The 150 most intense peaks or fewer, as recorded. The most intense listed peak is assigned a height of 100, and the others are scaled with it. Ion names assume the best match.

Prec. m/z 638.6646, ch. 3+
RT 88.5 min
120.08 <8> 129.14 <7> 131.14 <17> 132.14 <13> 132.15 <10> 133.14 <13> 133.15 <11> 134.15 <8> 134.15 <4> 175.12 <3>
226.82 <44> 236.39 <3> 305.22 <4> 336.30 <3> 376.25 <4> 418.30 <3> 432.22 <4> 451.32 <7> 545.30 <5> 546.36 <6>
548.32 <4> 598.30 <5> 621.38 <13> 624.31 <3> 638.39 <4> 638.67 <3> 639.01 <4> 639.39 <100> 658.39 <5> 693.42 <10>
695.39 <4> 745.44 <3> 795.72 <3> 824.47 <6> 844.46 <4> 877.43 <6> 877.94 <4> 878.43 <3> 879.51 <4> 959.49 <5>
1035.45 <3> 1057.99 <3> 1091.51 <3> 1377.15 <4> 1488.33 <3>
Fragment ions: 175.12 (y1 +R), 432.22 (y4 +AGE), 545.30 (y5 +L), 658.39 (y6 +L), 844.46 (y8 +DA), 959.49 (y9 +D), 376.25 (b1 +(+304.21)-A), 546.36 (b3 +VA), 693.42 (b4 +F), 824.47 (b5 +M), 120.08 (imm F), 305.22 (cleaved tag), 129.14 (reporter), 131.14 (reporter), 132.14 (reporter), 132.15 (reporter), 133.14 (reporter), 133.15 (reporter), 134.15 (reporter), 134.15 (reporter)
ID: (+304.21)-AVAFMMDDALLAGER (prob. 99%)
Mods: a TMTpro tag on the N-terminus
Calculated monoisotopic mass: 1912.9711 Da
Precursor mass error: +0.4 ppm
Intensity explained: 38%
Backbone bonds with an ion: 10 of 14
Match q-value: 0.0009
Measured neutral mass: 1912.972 Da
Residues the ladder does not order: V2-A3, D8-A9, A12-E14

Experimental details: The proteins underwent trypsin digestion. MS used: Orbitrap Fusion Lumos.